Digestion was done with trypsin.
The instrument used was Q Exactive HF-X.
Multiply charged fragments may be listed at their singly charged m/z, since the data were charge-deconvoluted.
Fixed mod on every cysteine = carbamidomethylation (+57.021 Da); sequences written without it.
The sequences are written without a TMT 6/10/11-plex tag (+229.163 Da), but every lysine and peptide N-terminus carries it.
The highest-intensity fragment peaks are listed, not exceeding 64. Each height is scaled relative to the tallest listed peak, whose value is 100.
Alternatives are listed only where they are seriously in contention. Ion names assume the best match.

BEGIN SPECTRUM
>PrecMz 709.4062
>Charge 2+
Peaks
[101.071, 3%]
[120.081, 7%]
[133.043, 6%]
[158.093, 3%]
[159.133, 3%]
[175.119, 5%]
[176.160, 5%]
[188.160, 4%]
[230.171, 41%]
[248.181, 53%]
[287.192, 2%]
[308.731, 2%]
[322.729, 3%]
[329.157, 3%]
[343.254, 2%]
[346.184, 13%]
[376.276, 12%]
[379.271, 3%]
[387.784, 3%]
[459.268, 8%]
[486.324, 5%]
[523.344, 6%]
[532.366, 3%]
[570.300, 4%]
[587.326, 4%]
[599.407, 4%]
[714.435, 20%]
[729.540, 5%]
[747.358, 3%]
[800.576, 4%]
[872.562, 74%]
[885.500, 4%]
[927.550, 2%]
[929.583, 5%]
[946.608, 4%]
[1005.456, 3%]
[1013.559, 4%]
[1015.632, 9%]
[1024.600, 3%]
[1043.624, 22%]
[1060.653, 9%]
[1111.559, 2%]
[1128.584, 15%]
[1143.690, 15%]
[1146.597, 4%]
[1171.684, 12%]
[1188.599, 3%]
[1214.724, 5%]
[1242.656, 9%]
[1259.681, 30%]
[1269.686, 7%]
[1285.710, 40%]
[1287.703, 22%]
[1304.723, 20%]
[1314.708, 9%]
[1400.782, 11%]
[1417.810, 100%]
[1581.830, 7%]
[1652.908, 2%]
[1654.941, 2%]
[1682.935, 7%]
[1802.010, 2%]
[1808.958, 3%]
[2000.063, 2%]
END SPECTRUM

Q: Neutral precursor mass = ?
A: Taking the proton mass 1.00728 off the m/z and then multiplying by 2 gives 1416.798 Da.

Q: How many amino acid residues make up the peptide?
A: Its length is 9 residues.

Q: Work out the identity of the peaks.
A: b1 (287.192); b4 (872.562); b5 (929.583); b6 (1043.624); b7 (1171.684); b8-17 (1269.686); a3 (729.540); a6 (1015.632); a7 (1143.690); p (1417.810); imm Q (101.071); tag ion (230.171)

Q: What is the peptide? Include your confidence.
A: GKLDGNQDL 0.95